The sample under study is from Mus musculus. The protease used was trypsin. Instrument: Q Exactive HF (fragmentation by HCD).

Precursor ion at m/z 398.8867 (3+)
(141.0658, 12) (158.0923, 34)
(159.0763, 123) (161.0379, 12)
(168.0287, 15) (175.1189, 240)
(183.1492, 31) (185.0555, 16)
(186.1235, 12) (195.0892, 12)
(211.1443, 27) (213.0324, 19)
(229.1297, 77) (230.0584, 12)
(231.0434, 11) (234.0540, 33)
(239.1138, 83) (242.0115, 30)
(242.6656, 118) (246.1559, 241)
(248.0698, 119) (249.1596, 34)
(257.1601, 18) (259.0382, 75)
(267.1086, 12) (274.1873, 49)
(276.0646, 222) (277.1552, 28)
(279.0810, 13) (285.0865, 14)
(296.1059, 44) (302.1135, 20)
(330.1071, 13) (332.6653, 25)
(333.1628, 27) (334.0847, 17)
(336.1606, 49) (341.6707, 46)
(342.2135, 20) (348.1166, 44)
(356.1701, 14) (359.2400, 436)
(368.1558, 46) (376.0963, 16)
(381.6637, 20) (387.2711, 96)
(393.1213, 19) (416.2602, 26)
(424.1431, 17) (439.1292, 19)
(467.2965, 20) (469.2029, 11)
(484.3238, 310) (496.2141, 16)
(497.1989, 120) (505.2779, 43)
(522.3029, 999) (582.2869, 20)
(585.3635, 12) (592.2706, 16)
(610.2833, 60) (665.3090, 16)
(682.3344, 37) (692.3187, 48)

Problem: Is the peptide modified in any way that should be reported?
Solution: Yes, record deamidation on Q4.

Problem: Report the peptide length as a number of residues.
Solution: Residues: 10.

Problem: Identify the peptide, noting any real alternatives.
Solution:
* THEQ[+0.9840]LTPLVR: 98%

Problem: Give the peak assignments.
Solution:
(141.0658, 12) [?] (158.0923, 34) [y1-NH3]
(159.0763, 123) [?] (161.0379, 12) [?]
(168.0287, 15) [?] (175.1189, 240) [y1]
(183.1492, 31) [?] (185.0555, 16) [?]
(186.1235, 12) [?] (195.0892, 12) [?]
(211.1443, 27) [?] (213.0324, 19) [?]
(229.1297, 77) [?] (230.0584, 12) [?]
(231.0434, 11) [?] (234.0540, 33) [?]
(239.1138, 83) [b2] (242.0115, 30) [?]
(242.6656, 118) [y4++] (246.1559, 241) [?]
(248.0698, 119) [?] (249.1596, 34) [?]
(257.1601, 18) [y2-NH3] (259.0382, 75) [?]
(267.1086, 12) [?] (274.1873, 49) [y2]
(276.0646, 222) [?] (277.1552, 28) [?]
(279.0810, 13) [?] (285.0865, 14) [?]
(296.1059, 44) [?] (302.1135, 20) [?]
(330.1071, 13) [?] (332.6653, 25) [?]
(333.1628, 27) [?] (334.0847, 17) [?]
(336.1606, 49) [?] (341.6707, 46) [?]
(342.2135, 20) [?] (348.1166, 44) [?]
(356.1701, 14) [b6++] (359.2400, 436) [?]
(368.1558, 46) [b3] (376.0963, 16) [?]
(381.6637, 20) [?] (387.2711, 96) [y3]
(393.1213, 19) [?] (416.2602, 26) [?]
(424.1431, 17) [?] (439.1292, 19) [?]
(467.2965, 20) [y4-NH3] (469.2029, 11) [a4]
(484.3238, 310) [y4] (496.2141, 16) [?]
(497.1989, 120) [b4] (505.2779, 43) [?]
(522.3029, 999) [?] (582.2869, 20) [a5]
(585.3635, 12) [?] (592.2706, 16) [b5-H2O]
(610.2833, 60) [b5] (665.3090, 16) [?]
(682.3344, 37) [?] (692.3187, 48) [?]

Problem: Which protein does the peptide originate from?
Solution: Apolipoprotein A-II (Apoa2, P09813), residues 68 to 77.